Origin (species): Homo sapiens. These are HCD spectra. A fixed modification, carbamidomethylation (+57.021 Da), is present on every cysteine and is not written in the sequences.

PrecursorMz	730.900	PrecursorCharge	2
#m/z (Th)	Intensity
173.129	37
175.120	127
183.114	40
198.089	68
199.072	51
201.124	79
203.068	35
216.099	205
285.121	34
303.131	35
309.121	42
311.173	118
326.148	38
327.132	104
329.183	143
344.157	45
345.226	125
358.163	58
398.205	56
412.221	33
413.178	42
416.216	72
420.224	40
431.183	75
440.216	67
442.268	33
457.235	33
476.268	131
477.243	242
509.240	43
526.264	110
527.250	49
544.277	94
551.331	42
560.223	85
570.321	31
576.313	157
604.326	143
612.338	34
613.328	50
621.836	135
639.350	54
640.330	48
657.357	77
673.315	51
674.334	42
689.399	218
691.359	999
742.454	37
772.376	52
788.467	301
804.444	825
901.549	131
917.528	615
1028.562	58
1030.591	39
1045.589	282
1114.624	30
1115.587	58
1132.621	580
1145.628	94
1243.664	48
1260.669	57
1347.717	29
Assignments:
ion	m/z
a2	173.13
y1	175.12
b2-H2O	183.11
internal SQ-H2O	198.09
b2	201.12
internal SQ	216.10
internal SQS-H2O	285.12
internal SQS	303.13
b3-H2O	311.17
internal QSQ-H2O	326.15
b3	329.18
internal QSQ	344.16
y3	345.23
b4-H2O	398.21
b4	416.22
internal SQLI	442.27
y4	476.27
b5-H2O	526.26
b5-NH3	527.25
b5	544.28
y5	604.33
y11-H2O(2+)	621.84
b6-H2O	639.35
b6-NH3	640.33
b6	657.36
y6-NH3	674.33
y6	691.36
y7	804.44
y8	917.53
y9-NH3	1028.56
y9	1045.59
y10-NH3	1115.59
y10	1132.62
y11	1260.67
y12	1347.72
Possible sequences: {"LSQSQLISQMGIR": "99%"}
Matched intensity: 71%; Backbone bonds with an ion: 11 of 12; Protein: TOX high mobility group box family member 2 (TOX2, Q96NM4); Residues: 180-192; Protein's organism: Homo sapiens; Measured neutral mass: 1459.785 Da; Order taken from the database: G11-I12